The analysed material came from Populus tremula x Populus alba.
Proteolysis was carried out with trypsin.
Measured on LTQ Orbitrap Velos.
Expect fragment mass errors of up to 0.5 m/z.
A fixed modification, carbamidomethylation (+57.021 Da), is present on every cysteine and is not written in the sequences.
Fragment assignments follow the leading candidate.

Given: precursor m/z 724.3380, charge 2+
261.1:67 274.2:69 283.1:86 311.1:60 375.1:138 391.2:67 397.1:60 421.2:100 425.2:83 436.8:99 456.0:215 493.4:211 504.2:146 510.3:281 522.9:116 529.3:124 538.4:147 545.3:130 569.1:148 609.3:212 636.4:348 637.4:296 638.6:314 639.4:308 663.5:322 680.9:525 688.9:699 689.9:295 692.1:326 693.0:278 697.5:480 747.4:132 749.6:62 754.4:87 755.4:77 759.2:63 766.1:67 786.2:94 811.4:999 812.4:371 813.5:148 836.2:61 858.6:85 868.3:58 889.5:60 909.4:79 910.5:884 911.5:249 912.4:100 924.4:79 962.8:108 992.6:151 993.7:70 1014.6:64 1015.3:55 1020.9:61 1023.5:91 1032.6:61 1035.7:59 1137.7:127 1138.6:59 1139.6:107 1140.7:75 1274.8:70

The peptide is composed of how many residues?
It contains 13 residues.

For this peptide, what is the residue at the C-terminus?
Arginine (R).

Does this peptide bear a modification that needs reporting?
Yes, namely oxidation on M9 and oxidation on M11.

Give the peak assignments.
y_2 274.2 | y_3 421.2 | y_6 754.4 | y_7 811.4 | y_8 910.5 | y_8++ 456.0 | y_9 1023.5 | y_11 1137.7 | b_2 311.1 | b_4 425.2 | b_5 538.4 | a_2 283.1 | a_5 510.3 | y_7 isotope 812.4 | y_8 isotope 911.5 | y_11 isotope 1138.6

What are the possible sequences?
FYGGIVGDM(ox)AM(ox)VR (99%)

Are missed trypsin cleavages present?
No missed sites.

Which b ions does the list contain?
b2, b4 and b5.